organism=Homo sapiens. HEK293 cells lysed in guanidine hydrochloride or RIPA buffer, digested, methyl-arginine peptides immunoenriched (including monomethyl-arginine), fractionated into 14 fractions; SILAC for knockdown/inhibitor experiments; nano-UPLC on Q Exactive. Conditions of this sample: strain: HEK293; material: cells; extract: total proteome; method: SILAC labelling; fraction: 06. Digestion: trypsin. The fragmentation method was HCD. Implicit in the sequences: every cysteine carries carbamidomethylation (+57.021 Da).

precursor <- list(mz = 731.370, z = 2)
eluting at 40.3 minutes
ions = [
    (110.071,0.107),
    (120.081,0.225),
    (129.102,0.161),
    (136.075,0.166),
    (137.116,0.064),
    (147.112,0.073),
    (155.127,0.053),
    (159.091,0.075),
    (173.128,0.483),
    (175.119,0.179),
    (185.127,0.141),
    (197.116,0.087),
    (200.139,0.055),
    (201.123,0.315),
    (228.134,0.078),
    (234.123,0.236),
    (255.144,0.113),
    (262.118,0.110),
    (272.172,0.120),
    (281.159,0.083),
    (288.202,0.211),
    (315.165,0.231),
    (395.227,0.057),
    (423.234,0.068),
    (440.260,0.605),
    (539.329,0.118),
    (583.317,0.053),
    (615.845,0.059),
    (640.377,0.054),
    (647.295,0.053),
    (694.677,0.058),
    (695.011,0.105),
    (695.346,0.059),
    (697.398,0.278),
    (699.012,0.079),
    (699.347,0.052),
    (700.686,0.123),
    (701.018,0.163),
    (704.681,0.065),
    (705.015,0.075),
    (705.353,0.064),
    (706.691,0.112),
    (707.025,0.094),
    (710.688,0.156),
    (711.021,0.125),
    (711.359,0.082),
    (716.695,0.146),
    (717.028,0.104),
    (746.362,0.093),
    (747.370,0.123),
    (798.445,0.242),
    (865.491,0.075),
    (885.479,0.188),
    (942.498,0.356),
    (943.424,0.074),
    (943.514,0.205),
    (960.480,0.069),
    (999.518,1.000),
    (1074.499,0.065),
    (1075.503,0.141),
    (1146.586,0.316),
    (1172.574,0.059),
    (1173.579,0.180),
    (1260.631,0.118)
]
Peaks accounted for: {"imm. F": 120.081, "a2": 173.128, "y1": 175.119, "int(LN-28)": 200.139, "b2": 201.123, "int(LN)": 228.134, "int(NF-28)": 234.123, "y2-17": 255.144, "int(NF)": 262.118, "y2": 272.172, "b3": 315.165, "y4-17": 423.234, "y4": 440.260, "y5": 539.329, "y6": 640.377, "y7": 697.398, "y8": 798.445, "y9": 885.479, "y10": 942.498, "y11": 999.518, "y12": 1146.586, "y13": 1260.631}
Best match: SLNFGGSTGTVPAPR as its M+1 isotope
Conf.: probable
Formula: C63H101N19O21; Calculated monoisotopic mass: 1459.7419 Da; Matched intensity: 57%; Bond coverage: 12 of 14; Protein match: S phase cyclin A-associated protein in the endoplasmic reticulum (SCAPER, Q9BY12); Protein positions: 200-214; Residues the ladder does not order: S1-L2, P12-A13